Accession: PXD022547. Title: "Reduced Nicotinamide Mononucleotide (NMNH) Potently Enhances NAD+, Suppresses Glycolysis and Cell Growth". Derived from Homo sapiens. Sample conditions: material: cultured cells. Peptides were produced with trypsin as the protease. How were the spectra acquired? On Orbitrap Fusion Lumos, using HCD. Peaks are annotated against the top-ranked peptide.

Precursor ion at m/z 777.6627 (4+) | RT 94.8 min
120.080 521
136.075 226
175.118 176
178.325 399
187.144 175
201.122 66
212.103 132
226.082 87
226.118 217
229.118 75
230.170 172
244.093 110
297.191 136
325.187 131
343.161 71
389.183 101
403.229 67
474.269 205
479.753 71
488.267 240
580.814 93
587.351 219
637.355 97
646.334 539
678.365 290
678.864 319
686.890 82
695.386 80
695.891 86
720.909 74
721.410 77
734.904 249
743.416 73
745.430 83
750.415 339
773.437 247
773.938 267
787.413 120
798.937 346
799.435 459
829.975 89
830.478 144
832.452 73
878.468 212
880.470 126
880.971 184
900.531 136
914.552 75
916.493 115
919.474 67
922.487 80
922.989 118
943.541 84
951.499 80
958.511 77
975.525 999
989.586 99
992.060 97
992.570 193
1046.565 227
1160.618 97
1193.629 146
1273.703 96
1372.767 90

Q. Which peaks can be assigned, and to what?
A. 175.118 is y1, 403.229 is y3, 474.269 is y4, 587.351 is y5, 750.415 is y6, 878.468 is y7, 975.525 is y8, 488.267 is y8++, 1046.565 is y9, 1193.629 is y10, 914.552 is b7, 1160.618 is b9, 580.814 is b9++, 1273.703 is b10, 637.355 is b10++, 1372.767 is b11, 686.890 is b11++, 922.487 is b15++, 479.753 is y8-NH3++, 201.122 is int. LS, 226.082 is int. NE-H2O, 226.118 is int. PQ, 229.118 is int. DL, 244.093 is int. NE, 343.161 is int. EVN, 389.183 is int. PQY, 120.080 is immonium F, 136.075 is immonium Y, 230.170 is whole tag, 922.989 is b15++ 13C

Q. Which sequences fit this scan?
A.
1) AGLSLK[TMT6plex]DMDLVEVNEAFAPQYLAVER - near certain, 99%

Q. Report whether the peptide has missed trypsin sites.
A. 1 missed: after K6.

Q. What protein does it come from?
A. 3-ketoacyl-CoA thiolase, mitochondrial (ACAA2, P42765), residues 307 to 332.

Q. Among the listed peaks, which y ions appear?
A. y1, y3, y4, y5, y6, y7, y8, y9 and y10.